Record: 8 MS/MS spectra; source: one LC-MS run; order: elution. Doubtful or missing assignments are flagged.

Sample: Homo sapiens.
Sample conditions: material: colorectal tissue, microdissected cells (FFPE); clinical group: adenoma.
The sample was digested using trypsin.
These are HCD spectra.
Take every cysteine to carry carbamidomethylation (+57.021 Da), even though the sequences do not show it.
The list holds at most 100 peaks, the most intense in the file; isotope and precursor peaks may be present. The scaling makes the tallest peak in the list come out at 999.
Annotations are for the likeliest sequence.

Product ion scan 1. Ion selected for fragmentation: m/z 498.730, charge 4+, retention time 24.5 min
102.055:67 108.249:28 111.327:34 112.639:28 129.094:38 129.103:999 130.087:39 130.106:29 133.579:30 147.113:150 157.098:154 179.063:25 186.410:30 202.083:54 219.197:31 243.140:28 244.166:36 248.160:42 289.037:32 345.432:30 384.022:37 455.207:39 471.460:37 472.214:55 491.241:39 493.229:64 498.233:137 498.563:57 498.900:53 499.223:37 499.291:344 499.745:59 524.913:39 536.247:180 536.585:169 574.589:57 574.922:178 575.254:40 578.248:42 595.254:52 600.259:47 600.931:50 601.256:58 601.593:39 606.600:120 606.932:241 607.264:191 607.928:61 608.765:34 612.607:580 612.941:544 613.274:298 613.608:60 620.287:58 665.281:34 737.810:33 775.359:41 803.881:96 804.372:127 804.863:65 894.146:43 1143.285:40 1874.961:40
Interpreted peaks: 147.113 (y1 +K), 248.160 (y2 +T), 491.241 (y4 +EN), 620.287 (y5 +E), 775.359 (y14++), 536.247 (y15+++ +G), 574.589 (y16+++ +N(deam)), 612.607 (y17+++ +N), 157.098 (b2 +GV), 130.087 (y1-NH3), 129.103 (a2), 102.055 (imm E), 130.106 (a2 13C), 536.585 (y15+++ 13C), 612.941 (y17+++ 13C), 613.274 (y17+++ 13C2), 613.608 (y17+++ 13C3)
Peptide call: GVNN(deam)GGEKRADSGEEENTK (moderate, 75%); GVN(deam)NGGEKRADSGEEENTK (very low, 15%)
The site of the modification is ambiguous.

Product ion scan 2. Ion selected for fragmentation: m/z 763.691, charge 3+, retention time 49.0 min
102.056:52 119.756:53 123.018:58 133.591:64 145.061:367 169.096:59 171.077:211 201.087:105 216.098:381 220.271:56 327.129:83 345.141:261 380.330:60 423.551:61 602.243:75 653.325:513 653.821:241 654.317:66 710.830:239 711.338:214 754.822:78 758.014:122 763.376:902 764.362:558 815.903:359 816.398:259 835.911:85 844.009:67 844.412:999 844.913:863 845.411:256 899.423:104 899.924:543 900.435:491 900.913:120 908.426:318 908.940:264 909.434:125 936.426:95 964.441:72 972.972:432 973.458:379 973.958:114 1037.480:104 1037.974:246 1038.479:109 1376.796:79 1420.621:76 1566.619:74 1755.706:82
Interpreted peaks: 936.426 (y9), 653.325 (y13++), 710.830 (y14++ +D), 815.903 (y16++ +PI), 844.412 (y17++ +G), 908.426 (y18++ +Q), 972.972 (y19++ +E), 1037.480 (y20++ +E), 145.061 (b2 +SG), 216.098 (b3 +A), 345.141 (b4 +E), 602.243 (b6 +EQ), 835.911 (y17-NH3++), 899.423 (y18-H2O++), 899.924 (y18-NH3++), 964.441 (y19-NH3++), 327.129 (b4-H2O), 758.014 (prec-NH3+++), 201.087 (internal-AE), 102.056 (imm E), 653.821 (y13++ 13C), 654.317 (y13++ 13C2), 711.338 (y14++ 13C), 816.398 (y16++ 13C), 844.913 (y17++ 13C), 845.411 (y17++ 13C2), 1037.974 (y20++ 13C), 1038.479 (y20++ 13C2)
Peptide call: SGAEEQGPIDGPSKSGAEEQTSK (high, 90%)
PTMs: none
Calculated monoisotopic mass: 2288.0404 Da

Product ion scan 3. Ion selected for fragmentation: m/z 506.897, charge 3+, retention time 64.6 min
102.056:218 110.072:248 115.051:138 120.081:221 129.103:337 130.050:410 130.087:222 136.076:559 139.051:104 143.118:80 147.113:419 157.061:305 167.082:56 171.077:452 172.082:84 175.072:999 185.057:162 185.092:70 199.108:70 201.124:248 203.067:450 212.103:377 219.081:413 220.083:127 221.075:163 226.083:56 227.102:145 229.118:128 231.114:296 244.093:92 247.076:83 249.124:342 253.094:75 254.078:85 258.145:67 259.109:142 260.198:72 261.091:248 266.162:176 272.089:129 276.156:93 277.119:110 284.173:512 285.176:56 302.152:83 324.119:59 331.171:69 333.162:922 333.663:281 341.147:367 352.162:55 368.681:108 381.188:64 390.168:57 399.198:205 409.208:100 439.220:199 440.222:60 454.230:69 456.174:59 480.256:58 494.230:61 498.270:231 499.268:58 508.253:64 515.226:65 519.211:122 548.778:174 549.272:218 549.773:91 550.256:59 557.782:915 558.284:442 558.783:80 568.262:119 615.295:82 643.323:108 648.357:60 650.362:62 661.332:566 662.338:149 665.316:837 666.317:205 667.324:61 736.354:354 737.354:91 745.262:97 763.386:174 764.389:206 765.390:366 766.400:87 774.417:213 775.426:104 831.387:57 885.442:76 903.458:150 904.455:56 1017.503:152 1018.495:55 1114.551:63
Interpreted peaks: 147.113 (y1 +K), 284.173 (y2 +H), 399.198 (y3 +N(deam)), 498.270 (y4 +V), 661.332 (y5 +Y), 331.171 (y5++), 774.417 (y6 +L), 903.458 (y7 +E), 1017.503 (y8 +N), 1114.551 (y9 +P), 557.782 (y9++), 615.295 (y10++ +D), 203.067 (b2 +DS), 745.262 (b7), 129.103 (y1-H2O), 130.087 (y1-NH3), 266.162 (y2-H2O), 381.188 (y3-H2O), 480.256 (y4-H2O), 885.442 (y7-H2O), 548.778 (y9-H2O++), 549.272 (y9-NH3++), 185.057 (b2-H2O), 272.089 (b3-H2O), 175.072 (a2), 341.147 (internal-PNE), 352.162 (internal-VN(deam)H), 454.230 (internal-PNEL), 456.174 (internal-DPNE), 515.226 (internal-YVN(deam)H), 102.056 (imm E), 110.072 (imm H), 136.076 (imm Y), 285.176 (y2 13C), 549.773 (y9-NH3++ 13C), 558.284 (y9++ 13C), 558.783 (y9++ 13C2), 662.338 (y5 13C), 775.426 (y6 13C), 904.455 (y7 13C)
Peptide call: DSSDPNELYVN(deam)HK (very high, 99%)
PTMs: deamidation on N11
Calculated monoisotopic mass: 1517.6634 Da

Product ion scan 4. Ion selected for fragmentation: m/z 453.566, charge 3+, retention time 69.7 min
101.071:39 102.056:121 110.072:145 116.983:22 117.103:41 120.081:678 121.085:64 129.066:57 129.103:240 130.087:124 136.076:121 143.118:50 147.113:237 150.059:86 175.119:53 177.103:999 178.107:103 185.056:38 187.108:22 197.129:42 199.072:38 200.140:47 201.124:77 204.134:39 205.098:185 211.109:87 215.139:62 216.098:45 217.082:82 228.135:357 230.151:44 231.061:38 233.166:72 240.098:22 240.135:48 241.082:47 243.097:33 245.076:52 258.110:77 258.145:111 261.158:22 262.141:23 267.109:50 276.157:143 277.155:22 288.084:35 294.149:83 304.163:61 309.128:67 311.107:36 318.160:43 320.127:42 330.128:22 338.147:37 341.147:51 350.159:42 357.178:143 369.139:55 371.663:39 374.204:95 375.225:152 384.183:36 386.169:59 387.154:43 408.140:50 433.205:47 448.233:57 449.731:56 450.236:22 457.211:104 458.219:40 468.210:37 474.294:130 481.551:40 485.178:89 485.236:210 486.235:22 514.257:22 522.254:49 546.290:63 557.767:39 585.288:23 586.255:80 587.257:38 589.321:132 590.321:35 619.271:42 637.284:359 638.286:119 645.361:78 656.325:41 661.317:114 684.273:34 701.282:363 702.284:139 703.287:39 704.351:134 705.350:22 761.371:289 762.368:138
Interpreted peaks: 147.113 (y1 +K), 276.157 (y2 +E), 375.225 (y3 +V), 474.294 (y4 +V), 589.321 (y5 +D), 704.351 (y6 +N(deam)), 761.371 (y7 +G), 228.135 (b2 +VQ), 357.178 (b3 +E), 485.236 (b4 +Q), 129.103 (y1-H2O), 130.087 (y1-NH3), 258.145 (y2-H2O), 557.767 (y10-NH3++), 211.109 (b2-NH3), 468.210 (b4-NH3), 200.140 (a2), 288.084 (internal-GN(deam)D), 386.169 (internal-QEQ), 387.154 (internal-GN(deam)DV), 101.071 (imm Q), 102.056 (imm E), 486.235 (b4 13C), 590.321 (y5 13C), 705.350 (y6 13C), 762.368 (y7 13C)
Peptide call: VQEQLGN(deam)DVVEK (very high, 99%)
PTMs: deamidation on N7
Calculated monoisotopic mass: 1357.6725 Da

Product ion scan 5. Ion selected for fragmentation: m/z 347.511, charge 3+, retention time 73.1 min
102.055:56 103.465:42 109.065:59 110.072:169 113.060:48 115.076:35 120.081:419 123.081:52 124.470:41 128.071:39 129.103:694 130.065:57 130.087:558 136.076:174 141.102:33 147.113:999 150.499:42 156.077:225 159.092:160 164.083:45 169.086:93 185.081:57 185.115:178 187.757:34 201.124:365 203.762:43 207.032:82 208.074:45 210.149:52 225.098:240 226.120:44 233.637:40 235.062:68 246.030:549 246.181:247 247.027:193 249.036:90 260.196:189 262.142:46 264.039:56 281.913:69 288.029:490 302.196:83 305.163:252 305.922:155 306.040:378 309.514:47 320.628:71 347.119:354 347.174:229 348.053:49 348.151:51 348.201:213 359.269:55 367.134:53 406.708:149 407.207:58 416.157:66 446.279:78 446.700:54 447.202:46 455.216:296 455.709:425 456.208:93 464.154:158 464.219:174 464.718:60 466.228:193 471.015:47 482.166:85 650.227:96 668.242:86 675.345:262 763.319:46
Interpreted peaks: 147.113 (y1 +K), 260.196 (y2 +I), 446.279 (y3 +W), 675.345 (y5 +ND), 406.708 (y6++ +H), 464.219 (y7++ +N(deam)), 129.103 (y1-H2O), 130.087 (y1-NH3), 455.216 (y7-H2O++), 455.709 (y7-NH3++), 763.319 (b6-H2O), 201.124 (a2), 367.134 (internal-N(deam)HN), 416.157 (internal-NDW), 482.166 (internal-N(deam)HND), 110.072 (imm H), 159.092 (imm W), 407.207 (y6++ 13C), 456.208 (y7-NH3++ 13C), 464.718 (y7++ 13C)
Peptide call: LN(deam)HNDWIK (very high, 99%)
PTMs: deamidation on N2
Calculated monoisotopic mass: 1039.5087 Da

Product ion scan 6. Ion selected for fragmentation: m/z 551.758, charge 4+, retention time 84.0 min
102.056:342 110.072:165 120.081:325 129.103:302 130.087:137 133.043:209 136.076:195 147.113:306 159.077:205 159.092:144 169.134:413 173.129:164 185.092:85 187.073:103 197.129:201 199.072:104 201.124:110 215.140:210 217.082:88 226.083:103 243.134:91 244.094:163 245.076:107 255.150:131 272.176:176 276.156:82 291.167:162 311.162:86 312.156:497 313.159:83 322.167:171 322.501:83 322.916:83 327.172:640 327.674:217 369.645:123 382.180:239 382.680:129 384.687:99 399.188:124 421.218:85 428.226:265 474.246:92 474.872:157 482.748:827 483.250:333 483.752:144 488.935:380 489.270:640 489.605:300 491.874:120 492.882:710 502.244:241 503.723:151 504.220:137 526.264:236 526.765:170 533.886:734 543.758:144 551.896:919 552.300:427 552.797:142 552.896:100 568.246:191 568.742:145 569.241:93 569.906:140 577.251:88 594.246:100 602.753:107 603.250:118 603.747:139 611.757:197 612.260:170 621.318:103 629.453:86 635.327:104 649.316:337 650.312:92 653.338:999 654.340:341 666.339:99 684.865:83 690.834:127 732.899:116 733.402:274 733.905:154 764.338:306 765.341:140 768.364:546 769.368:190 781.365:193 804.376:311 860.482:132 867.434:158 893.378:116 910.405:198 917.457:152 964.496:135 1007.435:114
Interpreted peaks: 147.113 (y1 +K), 291.167 (y3 +GS), 428.226 (y4 +H), 653.338 (y6 +PQ), 327.172 (y6++), 768.364 (y7 +D), 384.687 (y7++), 867.434 (y8 +V), 964.496 (y9 +P), 482.748 (y9++), 322.167 (y9+++), 526.264 (y10++ +S), 666.339 (b5), 781.365 (b6 +D), 910.405 (b7 +E), 577.251 (b9++ +NE), 129.103 (y1-H2O), 130.087 (y1-NH3), 635.327 (y6-H2O), 199.072 (b2-NH3), 502.244 (b4-NH3), 649.316 (b5-NH3), 764.338 (b6-NH3), 382.180 (b6-H2O++), 893.378 (b7-NH3), 503.723 (b8-H2O++), 568.246 (b9-H2O++), 611.757 (b10-H2O++), 169.134 (internal-PV-CO), 185.092 (internal-SP), 197.129 (internal-PV), 217.082 (internal-ES), 226.083 (internal-EN-H2O), 244.094 (internal-EN), 245.076 (internal-DE), 312.156 (internal-PVD), 399.188 (internal-SPVD), 102.056 (imm E), 110.072 (imm H), 120.081 (imm F), 313.159 (internal-PVD 13C), 322.501 (y9+++ 13C), 327.674 (y6++ 13C), 382.680 (b6-H2O++ 13C), 483.250 (y9++ 13C), 483.752 (y9++ 13C2), 504.220 (b8-H2O++ 13C), 526.765 (y10++ 13C), 612.260 (b10-H2O++ 13C), 654.340 (y6 13C), 765.341 (b6-NH3 13C), 769.368 (y7 13C)
Peptide call: QSRFFDENESPVDPQHGSK (very high, 99%)
PTMs: none
Calculated monoisotopic mass: 2202.9930 Da

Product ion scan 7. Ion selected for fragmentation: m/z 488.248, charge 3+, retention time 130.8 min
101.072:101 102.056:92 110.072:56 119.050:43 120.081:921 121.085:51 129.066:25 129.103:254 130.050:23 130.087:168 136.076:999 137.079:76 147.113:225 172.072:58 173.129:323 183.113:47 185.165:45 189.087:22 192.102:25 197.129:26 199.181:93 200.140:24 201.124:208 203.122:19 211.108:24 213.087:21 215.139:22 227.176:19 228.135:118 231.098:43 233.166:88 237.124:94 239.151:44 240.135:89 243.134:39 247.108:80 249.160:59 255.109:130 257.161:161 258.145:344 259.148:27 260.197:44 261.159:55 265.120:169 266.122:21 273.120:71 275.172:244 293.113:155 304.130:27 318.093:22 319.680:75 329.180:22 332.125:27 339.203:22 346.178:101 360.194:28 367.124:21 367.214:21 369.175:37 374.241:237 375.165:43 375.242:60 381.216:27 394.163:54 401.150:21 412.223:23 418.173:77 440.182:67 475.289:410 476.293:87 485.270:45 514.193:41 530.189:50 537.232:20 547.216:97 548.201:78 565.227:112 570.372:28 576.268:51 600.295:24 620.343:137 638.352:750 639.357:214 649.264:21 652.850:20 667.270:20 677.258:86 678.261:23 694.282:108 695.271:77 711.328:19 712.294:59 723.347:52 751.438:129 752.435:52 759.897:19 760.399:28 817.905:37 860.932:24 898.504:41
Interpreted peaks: 147.113 (y1 +K), 275.172 (y2 +Q), 374.241 (y3 +V), 475.289 (y4 +T), 638.352 (y5 +Y), 319.680 (y5++), 751.438 (y6 +L), 898.504 (y7 +F), 172.072 (b2 +NG), 273.120 (b3 +T), 565.227 (b5 +YE), 712.294 (b6 +F), 129.103 (y1-H2O), 130.087 (y1-NH3), 257.161 (y2-H2O), 258.145 (y2-NH3), 620.343 (y5-H2O), 367.214 (y6-H2O++), 255.109 (b3-H2O), 418.173 (b4-H2O), 547.216 (b5-H2O), 548.201 (b5-NH3), 694.282 (b6-H2O), 695.271 (b6-NH3), 537.232 (a5), 173.129 (internal-TV-CO), 183.113 (internal-TV-H2O), 200.140 (internal-VQ-CO), 201.124 (internal-TV), 228.135 (internal-VQ), 233.166 (internal-FL-CO), 237.124 (internal-TY-CO), 247.108 (internal-TY-H2O), 261.159 (internal-FL), 265.120 (internal-TY), 293.113 (internal-YE), 394.163 (internal-TYE), 440.182 (internal-YEF), 101.072 (imm Q), 102.056 (imm E), 120.081 (imm F), 136.076 (imm Y), 121.085 (imm F 13C), 137.079 (imm Y 13C), 259.148 (y2-NH3 13C), 266.122 (internal-TY 13C), 375.242 (y3 13C), 476.293 (y4 13C), 639.357 (y5 13C), 752.435 (y6 13C)
Peptide call: NGTYEFLYTVQK (very high, 99%)
PTMs: none
Calculated monoisotopic mass: 1461.7140 Da

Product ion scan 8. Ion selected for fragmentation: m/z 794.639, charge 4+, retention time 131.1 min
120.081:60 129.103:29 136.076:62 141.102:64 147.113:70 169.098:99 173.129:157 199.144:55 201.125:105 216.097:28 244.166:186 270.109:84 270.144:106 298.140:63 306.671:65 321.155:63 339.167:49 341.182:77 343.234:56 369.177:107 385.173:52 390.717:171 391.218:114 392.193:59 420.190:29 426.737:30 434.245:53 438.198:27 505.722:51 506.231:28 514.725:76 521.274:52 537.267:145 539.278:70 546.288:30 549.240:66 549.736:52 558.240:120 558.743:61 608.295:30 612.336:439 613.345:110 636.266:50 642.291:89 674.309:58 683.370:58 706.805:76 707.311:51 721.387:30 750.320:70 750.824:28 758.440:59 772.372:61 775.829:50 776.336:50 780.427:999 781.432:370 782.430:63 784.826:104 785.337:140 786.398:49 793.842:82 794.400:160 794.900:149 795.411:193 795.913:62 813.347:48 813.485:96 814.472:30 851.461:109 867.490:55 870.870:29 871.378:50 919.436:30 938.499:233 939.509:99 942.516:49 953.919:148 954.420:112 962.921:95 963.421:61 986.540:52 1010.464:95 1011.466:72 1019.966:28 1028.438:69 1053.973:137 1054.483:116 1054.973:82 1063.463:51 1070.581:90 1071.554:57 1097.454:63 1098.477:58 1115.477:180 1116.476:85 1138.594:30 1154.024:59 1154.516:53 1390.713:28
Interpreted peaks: 147.113 (y1 +K), 244.166 (y2 +P), 343.234 (y3 +V), 612.336 (y6 +PGD), 306.671 (y6++), 683.370 (y7 +A), 780.427 (y8 +P), 390.717 (y8++), 851.461 (y9 +A), 938.499 (y10 +S), 1138.594 (y12 +SL), 813.347 (b7), 1028.438 (b9 +SQ), 514.725 (b9++), 1115.477 (b10 +S), 558.240 (b10++), 642.291 (b12++ +PA), 706.805 (b13++ +E), 750.320 (b14++ +S), 870.870 (b17++ +SPG), 962.921 (b19++ +PS), 129.103 (y1-H2O), 505.722 (b9-H2O++), 1097.454 (b10-H2O), 549.240 (b10-H2O++), 784.826 (b15-H2O++), 785.337 (b15-NH3++), 953.919 (b19-H2O++), 1010.464 (b20-H2O++), 1053.973 (b21-H2O++), 1154.024 (b23-H2O++), 141.102 (internal-PA-CO), 169.098 (internal-PA), 173.129 (internal-SL-CO), 201.125 (internal-SL), 216.097 (internal-SQ), 270.109 (internal-PGD), 298.140 (internal-PAE), 339.167 (internal-SPGP), 369.177 (internal-PGDV), 385.173 (internal-SPAE), 438.198 (internal-PAPGD), 537.267 (internal-PAPGDV), 539.278 (internal-PGPSLS), 120.081 (imm F), 391.218 (y8++ 13C), 558.743 (b10++ 13C), 613.345 (y6 13C), 707.311 (b13++ 13C), 750.824 (b14++ 13C), 781.432 (y8 13C), 782.430 (y8 13C2), 871.378 (b17++ 13C), 939.509 (y10 13C), 954.420 (b19-H2O++ 13C), 963.421 (b19++ 13C), 1054.483 (b21-H2O++ 13C), 1116.476 (b10 13C), 1154.516 (b23-H2O++ 13C)
Peptide call: PQHTFSDSQSPAESSPGPSLSLSAPAPGDVPK (very high, 99%)
PTMs: none
Calculated monoisotopic mass: 3174.5106 Da